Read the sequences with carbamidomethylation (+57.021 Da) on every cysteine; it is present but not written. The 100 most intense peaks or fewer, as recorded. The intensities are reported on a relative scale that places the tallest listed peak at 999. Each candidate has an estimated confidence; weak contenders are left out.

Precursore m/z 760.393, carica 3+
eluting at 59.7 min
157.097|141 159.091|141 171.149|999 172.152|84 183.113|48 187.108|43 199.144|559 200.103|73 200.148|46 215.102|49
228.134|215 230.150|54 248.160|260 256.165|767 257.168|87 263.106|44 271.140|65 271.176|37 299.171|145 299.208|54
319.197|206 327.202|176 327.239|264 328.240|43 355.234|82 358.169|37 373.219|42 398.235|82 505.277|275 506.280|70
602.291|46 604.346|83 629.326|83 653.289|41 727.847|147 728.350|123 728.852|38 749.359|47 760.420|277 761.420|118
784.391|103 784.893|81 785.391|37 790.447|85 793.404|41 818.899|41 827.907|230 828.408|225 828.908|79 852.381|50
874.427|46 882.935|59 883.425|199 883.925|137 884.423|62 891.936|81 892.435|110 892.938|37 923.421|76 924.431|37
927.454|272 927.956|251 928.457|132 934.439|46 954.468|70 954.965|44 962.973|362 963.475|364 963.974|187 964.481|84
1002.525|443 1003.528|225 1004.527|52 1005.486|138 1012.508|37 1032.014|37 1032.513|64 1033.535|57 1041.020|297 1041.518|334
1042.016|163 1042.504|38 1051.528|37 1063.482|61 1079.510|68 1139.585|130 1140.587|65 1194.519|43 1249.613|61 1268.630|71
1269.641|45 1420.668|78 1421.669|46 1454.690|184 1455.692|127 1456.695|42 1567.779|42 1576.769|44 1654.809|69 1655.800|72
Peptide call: VVGVAAQSLGEEHPDSVVWATK
Conf.: firm, 99%
Mods: none
Molecular formula: C101H159N27O33
Intensity explained: 85%
Backbone bonds with an ion: 17 of 21
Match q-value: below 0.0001
From protein: DnaK family protein (MXAN_7025, Q1CWT5)
Residues: 50-71
Measured neutral mass: 2278.157 Da
Peaks accounted for: {"248.160": "y2", "319.197": "y3", "505.277": "y4", "604.346": "y5", "790.447": "y7", "1002.525": "y9", "1139.585": "y10", "1268.630": "y11", "1454.690": "y13", "727.847": "y13^2", "1567.779": "y14", "784.391": "y14^2", "1654.809": "y15", "827.907": "y15^2", "891.936": "y16^2", "927.454": "y17^2", "962.973": "y18^2", "1012.508": "y19^2", "1041.020": "y20^2", "199.144": "b2", "256.165": "b3", "355.234": "b4", "1576.769": "b16", "230.150": "y2-H2O", "818.899": "y15-H2O^2", "882.935": "y16-H2O^2", "883.425": "y16-NH3^2", "954.468": "y18-NH3^2", "1032.014": "y20-H2O^2", "1032.513": "y20-NH3^2", "171.149": "a2", "327.239": "a4", "157.097": "int VG", "187.108": "int SV", "200.103": "int AQ", "228.134": "int GVA", "271.140": "int AAQ", "299.171": "int GVAA", "327.202": "int VGVA", "358.169": "int AAQS", "159.091": "imm W", "172.152": "a2 iso1", "200.148": "b2 iso1", "257.168": "b3 iso1", "328.240": "a4 iso1", "506.280": "y4 iso1", "728.350": "y13^2 iso1", "728.852": "y13^2 iso2", "784.893": "y14^2 iso1", "785.391": "y14^2 iso2", "828.408": "y15^2 iso1", "828.908": "y15^2 iso2", "883.925": "y16-NH3^2 iso1", "884.423": "y16-NH3^2 iso2", "892.435": "y16^2 iso1", "892.938": "y16^2 iso2", "927.956": "y17^2 iso1", "928.457": "y17^2 iso2", "954.965": "y18-NH3^2 iso1", "963.475": "y18^2 iso1", "963.974": "y18^2 iso2", "964.481": "y18^2 iso3", "1003.528": "y9 iso1", "1004.527": "y9 iso2", "1041.518": "y20^2 iso1", "1042.016": "y20^2 iso2", "1140.587": "y10 iso1", "1269.641": "y11 iso1", "1455.692": "y13 iso1", "1456.695": "y13 iso2", "1655.800": "y15 iso1"}

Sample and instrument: Taxon: Myxococcus xanthus DK 1622. Sample conditions: strain: DK1622 derivative. Peptides were produced with trypsin as the protease. The spectra were recorded on Q Exactive.